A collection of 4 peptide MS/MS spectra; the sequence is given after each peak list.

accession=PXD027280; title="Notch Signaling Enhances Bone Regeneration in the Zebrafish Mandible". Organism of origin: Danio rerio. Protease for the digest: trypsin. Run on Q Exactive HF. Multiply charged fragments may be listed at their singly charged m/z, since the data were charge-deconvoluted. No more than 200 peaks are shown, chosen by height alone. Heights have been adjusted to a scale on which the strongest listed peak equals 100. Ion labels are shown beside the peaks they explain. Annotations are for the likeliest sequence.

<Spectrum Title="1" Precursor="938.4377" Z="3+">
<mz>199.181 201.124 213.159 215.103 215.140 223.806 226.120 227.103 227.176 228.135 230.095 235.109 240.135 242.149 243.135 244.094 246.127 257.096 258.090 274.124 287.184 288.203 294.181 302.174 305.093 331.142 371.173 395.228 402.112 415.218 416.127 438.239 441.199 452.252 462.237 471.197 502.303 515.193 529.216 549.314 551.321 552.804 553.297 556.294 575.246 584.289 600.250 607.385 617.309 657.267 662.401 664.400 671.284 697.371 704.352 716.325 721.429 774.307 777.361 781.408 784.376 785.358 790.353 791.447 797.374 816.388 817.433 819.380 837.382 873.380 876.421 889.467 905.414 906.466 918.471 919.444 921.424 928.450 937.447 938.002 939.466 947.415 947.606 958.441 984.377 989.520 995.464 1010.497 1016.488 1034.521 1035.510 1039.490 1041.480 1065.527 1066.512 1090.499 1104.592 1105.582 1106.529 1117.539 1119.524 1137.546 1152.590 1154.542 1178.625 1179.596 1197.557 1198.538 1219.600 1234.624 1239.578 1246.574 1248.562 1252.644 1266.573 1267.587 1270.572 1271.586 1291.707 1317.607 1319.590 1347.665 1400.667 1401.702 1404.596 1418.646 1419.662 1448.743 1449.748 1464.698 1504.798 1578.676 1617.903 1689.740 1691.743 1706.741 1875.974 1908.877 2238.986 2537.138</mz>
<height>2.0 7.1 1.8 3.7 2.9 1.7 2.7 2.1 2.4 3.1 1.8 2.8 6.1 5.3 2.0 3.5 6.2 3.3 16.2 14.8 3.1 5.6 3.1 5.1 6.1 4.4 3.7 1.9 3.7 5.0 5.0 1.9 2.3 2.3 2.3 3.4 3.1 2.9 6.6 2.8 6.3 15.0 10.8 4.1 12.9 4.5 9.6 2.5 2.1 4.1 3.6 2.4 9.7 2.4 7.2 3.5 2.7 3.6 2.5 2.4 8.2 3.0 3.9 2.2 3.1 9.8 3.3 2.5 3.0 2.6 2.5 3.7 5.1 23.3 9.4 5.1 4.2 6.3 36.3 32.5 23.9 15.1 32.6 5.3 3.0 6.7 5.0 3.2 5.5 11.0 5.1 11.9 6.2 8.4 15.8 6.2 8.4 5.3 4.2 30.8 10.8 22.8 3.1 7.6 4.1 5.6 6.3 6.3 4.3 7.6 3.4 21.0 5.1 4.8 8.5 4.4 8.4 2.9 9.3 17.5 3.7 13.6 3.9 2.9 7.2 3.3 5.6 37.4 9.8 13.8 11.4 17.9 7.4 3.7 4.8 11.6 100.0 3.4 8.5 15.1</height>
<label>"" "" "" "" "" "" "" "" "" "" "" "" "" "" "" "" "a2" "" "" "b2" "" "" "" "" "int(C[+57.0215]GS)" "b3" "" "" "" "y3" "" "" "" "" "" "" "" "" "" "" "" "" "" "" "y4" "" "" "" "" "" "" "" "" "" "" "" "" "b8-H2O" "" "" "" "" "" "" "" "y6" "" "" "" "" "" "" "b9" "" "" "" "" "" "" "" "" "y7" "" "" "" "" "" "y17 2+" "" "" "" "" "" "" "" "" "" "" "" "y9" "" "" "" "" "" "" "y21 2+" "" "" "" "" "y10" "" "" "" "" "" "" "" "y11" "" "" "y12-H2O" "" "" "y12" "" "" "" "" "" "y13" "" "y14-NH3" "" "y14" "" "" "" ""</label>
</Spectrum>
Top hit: IC[+57.0215]GSSASELSIQC[+57.0215]TAEGIMLQC[+57.0215]HMK selected as M+2 - high, 90%
Modifications: carbamidomethylation on C2, carbamidomethylation on C13 and carbamidomethylation on C22
From protein: Myomesin-2 isoform X1 (myom2b, A0AC58H3X5)
Measured neutral mass: 2812.291 Da (M+2 peak)

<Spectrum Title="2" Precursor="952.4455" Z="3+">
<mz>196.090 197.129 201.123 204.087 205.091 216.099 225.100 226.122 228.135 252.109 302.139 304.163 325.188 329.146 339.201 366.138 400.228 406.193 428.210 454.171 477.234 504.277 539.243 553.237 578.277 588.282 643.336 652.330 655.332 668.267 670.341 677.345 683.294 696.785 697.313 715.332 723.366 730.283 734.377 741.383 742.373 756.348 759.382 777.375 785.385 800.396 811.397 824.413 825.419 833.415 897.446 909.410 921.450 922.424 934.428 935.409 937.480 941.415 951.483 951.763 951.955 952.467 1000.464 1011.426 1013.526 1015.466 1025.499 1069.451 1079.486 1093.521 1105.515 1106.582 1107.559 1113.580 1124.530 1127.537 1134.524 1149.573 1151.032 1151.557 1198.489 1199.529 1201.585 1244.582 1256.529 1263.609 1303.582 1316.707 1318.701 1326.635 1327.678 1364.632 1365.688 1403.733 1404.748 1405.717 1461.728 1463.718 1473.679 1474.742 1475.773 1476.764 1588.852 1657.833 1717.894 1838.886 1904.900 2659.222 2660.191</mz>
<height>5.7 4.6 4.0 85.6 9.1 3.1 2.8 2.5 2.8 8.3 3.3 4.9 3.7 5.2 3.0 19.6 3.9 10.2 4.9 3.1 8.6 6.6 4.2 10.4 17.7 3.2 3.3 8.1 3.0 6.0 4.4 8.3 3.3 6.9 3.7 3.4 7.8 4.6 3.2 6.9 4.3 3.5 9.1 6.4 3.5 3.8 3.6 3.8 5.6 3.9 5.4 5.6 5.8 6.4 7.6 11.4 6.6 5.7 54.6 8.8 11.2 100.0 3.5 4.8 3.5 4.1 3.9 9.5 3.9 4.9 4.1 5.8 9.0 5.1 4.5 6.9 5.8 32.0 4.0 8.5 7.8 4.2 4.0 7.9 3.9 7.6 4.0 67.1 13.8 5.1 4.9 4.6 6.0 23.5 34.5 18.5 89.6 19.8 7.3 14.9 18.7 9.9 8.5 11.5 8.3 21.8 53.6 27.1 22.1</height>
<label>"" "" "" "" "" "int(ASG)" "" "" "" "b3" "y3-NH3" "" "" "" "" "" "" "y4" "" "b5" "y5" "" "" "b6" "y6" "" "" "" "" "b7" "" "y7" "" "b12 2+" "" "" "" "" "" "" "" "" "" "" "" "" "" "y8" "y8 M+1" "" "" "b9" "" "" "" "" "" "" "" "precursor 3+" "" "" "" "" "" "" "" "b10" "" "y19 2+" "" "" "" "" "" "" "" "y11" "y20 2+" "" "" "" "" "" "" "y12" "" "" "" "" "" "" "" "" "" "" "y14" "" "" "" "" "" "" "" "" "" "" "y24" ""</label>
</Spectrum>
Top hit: GHGDSVDQLC[+57.0215]WHPTNPDLFVTASGDK selected as M+2 - high, 90%
Modifications: carbamidomethylation on C10
From protein: THO complex subunit 3 (thoc3, Q6AXK9)
Measured neutral mass: 2854.315 Da (M+2 peak)

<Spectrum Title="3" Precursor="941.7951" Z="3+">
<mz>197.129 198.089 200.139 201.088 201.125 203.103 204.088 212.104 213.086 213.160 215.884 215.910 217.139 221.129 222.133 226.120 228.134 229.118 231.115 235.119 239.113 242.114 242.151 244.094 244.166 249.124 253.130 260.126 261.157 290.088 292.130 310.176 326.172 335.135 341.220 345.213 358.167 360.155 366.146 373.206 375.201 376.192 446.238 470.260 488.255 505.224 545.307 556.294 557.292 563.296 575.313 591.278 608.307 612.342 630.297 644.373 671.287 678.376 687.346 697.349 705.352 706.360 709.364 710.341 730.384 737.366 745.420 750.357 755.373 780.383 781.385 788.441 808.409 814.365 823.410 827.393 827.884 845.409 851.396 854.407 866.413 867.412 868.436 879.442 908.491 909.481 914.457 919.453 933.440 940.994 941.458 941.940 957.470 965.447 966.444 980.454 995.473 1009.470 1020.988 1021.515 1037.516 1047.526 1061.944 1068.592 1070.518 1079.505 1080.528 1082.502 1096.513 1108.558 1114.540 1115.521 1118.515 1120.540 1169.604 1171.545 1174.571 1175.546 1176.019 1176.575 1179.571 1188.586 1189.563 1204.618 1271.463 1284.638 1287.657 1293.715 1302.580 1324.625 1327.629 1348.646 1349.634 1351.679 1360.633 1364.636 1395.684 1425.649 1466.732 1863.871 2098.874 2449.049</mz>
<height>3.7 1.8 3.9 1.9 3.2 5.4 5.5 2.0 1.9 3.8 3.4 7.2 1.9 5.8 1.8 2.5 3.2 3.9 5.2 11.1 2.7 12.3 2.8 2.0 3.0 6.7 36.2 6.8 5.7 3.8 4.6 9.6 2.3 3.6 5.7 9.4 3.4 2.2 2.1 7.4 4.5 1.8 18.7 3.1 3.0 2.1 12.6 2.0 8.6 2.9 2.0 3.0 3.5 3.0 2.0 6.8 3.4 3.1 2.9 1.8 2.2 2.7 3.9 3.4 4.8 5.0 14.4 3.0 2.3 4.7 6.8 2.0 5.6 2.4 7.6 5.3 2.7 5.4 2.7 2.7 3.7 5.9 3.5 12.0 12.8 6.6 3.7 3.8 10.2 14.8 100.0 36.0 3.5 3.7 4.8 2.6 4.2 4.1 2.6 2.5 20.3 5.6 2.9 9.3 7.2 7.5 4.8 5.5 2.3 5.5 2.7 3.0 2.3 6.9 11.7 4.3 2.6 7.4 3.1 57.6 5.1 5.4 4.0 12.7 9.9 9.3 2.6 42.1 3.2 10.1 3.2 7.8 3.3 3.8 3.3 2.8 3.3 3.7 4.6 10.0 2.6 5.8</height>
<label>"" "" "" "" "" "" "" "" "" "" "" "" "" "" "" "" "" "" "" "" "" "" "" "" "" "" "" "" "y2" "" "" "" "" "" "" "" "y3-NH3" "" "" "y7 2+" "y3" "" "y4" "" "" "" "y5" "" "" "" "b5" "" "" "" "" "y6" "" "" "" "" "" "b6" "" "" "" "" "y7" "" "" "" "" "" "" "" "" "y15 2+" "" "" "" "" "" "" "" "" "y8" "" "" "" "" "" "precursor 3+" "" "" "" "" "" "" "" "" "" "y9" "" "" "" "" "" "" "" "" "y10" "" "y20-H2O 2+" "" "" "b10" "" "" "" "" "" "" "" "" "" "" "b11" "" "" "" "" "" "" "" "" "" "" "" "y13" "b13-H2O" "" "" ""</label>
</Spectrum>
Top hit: GLYQLMIHNVDLSDDAEYTVVANNK selected as M+1 - very high, 99%
Modifications: none
From protein: Titin isoform X1 (ttn.2, A0AC58GHF7)
Measured neutral mass: 2822.363 Da (M+1 peak)

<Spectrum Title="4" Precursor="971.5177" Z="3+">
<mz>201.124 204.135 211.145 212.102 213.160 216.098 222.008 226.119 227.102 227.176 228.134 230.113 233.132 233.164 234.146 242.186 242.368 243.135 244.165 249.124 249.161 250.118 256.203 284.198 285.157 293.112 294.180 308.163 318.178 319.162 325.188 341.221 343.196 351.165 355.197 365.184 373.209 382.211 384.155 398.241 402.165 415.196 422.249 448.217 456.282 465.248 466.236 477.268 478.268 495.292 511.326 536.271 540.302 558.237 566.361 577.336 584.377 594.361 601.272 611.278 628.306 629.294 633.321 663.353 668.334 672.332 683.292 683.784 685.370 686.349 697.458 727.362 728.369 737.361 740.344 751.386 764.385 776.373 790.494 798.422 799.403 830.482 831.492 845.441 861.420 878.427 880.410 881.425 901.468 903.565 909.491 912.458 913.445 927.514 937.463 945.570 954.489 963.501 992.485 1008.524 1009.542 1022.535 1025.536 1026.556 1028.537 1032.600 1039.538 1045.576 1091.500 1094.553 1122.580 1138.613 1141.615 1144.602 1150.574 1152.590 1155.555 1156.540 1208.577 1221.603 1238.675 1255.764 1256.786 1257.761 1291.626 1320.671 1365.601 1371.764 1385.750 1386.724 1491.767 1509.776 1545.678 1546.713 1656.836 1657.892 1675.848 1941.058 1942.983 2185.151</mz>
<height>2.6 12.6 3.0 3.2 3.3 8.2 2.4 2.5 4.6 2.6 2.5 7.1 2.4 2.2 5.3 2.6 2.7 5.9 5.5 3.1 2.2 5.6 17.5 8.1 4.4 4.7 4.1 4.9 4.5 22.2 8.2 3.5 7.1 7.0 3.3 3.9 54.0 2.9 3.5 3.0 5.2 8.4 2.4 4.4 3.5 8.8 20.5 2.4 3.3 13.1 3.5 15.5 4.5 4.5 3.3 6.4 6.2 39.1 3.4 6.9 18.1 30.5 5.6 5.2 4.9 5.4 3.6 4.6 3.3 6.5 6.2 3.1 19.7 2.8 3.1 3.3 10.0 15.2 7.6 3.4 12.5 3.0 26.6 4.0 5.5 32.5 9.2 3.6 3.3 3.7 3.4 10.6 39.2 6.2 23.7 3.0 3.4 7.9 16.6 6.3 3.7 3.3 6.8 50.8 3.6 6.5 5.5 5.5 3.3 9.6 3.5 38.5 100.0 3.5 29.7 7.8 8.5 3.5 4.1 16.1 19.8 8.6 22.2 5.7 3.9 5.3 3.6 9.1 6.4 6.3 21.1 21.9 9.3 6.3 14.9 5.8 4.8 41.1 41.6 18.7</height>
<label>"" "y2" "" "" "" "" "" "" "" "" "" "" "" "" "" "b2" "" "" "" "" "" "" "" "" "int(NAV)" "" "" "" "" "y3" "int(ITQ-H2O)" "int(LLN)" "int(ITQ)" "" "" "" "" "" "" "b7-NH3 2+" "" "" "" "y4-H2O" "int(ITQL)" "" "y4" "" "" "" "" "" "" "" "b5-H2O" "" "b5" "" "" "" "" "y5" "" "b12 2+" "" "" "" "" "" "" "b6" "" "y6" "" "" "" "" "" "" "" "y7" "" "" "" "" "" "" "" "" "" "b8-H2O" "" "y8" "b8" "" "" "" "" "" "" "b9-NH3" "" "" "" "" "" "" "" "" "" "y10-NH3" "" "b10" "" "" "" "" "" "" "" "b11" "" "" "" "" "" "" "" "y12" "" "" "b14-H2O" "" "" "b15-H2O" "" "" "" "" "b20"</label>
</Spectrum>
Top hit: KITQLIDDVDPSTTFVLLNAVYFN[+0.9840]GK - high, 95%
Modifications: deamidation on N24
Precursor error: +3.2 ppm
From protein: Plasma protease C1 inhibitor isoform X1 (serping1, A0ACD6B6R5)
Measured neutral mass: 2911.531 Da